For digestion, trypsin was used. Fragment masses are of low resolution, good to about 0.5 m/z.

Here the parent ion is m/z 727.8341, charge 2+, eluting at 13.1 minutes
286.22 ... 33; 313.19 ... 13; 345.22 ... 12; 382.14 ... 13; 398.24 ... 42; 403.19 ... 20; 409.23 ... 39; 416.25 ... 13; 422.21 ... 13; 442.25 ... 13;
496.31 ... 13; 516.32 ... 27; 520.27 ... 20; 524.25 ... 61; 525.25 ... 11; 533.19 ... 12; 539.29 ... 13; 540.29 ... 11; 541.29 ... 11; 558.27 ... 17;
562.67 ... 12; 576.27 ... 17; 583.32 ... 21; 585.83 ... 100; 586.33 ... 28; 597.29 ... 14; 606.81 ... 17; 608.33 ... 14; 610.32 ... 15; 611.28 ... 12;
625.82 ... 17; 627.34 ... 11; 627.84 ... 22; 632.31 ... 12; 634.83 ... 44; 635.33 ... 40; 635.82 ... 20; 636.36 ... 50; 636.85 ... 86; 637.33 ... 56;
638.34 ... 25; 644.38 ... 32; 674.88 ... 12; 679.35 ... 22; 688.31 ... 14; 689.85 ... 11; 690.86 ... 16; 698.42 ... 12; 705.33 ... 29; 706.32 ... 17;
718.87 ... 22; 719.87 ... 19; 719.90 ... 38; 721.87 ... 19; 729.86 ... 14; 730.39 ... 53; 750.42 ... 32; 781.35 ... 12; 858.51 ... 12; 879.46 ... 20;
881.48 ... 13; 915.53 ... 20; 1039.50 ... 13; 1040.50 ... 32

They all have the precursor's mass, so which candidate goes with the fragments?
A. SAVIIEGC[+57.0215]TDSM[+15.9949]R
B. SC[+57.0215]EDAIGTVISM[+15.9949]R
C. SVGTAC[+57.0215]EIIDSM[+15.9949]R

Choose C, SVGTAC[+57.0215]EIIDSM[+15.9949]R. Match counts for b and y ions: 2 for A, 2 for B and 12 for C.

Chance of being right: 99%
Identified fragments: 409.23: y(3), 524.25: y(4), 637.33: y(5), 750.42: y(6), 879.46: y(7), 1039.50: y(8), 520.27: y(8)^2+, 634.83: y(11)^2+, 345.22: b(4), 416.25: b(5), 576.27: b(6), 705.33: b(7), 398.24: b(5)-18, 558.27: b(6)-18, 718.87: prec-18^2+, 525.25: y(4) M+1, 638.34: y(5) M+1